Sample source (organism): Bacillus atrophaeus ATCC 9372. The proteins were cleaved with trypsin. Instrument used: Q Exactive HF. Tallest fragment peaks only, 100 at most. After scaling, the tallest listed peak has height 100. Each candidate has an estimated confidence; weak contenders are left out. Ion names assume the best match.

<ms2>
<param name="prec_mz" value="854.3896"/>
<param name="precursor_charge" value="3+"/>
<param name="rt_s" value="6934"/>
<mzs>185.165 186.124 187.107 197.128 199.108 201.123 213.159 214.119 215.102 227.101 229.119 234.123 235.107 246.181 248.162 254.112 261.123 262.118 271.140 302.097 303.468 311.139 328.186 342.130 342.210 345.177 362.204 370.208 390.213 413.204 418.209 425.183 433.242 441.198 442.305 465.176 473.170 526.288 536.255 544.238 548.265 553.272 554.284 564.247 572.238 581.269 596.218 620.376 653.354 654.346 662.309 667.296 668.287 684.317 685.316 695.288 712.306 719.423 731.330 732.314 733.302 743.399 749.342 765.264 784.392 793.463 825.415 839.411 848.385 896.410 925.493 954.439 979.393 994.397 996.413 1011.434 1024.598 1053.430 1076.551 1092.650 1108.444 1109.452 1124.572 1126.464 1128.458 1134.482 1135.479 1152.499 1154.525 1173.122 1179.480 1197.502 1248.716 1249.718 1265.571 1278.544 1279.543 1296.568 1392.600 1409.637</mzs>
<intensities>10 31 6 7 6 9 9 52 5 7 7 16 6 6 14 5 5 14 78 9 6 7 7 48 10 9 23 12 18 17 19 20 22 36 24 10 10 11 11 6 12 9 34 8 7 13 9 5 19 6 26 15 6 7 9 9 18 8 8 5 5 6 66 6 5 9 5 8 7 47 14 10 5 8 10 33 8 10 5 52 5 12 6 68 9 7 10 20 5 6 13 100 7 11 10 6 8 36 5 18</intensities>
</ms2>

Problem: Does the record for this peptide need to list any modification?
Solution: No, none to report.

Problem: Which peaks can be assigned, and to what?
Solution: 185.165 is internal-VL-CO; 186.124 is internal-VN-CO; 187.107 is internal-DV-CO; 199.108 is internal-PE-CO; 213.159 is internal-VL; 214.119 is internal-VN; 215.102 is internal-DV; 227.101 is internal-PE; 234.123 is internal-NF-CO; 235.107 is internal-FS; 248.162 is y2; 254.112 is b3-NH3; 262.118 is internal-NF; 271.140 is b3; 302.097 is internal-ADD; 311.139 is internal-FY; 328.186 is internal-DVL; 342.130 is internal-PED; 345.177 is y3-NH3; 362.204 is y3; 390.213 is a4; 418.209 is b4; 425.183 is internal-NFY; 433.242 is y4; 441.198 is internal-PEDV; 473.170 is internal-MPED; 548.265 is y5; 553.272 is a5; 554.284 is internal-PEDVL; 564.247 is b5-NH3; 581.269 is b5; 653.354 is internal-PEDVLV; 662.309 is y6; 684.317 is a6; 695.288 is b6-NH3; 712.306 is b6; 731.330 is y7-H2O; 732.314 is y7-NH3; 749.342 is y7; 848.385 is parent-H2O(3+); 896.410 is y8; 994.397 is y9-NH3; 1011.434 is y9; 1053.430 is b9; 1108.444 is y10-H2O; 1126.464 is y10; 1134.482 is b10-H2O; 1135.479 is b10-NH3; 1152.499 is b10; 1179.480 is y11-H2O; 1197.502 is y11; 1265.571 is b11; 1278.544 is y12-H2O; 1279.543 is y12-NH3; 1296.568 is y12; 1409.637 is y13

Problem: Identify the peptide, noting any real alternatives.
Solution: {"GVNFYMPEDVLVADDFSNDANTK": 0.99}

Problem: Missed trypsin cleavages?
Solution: There are none.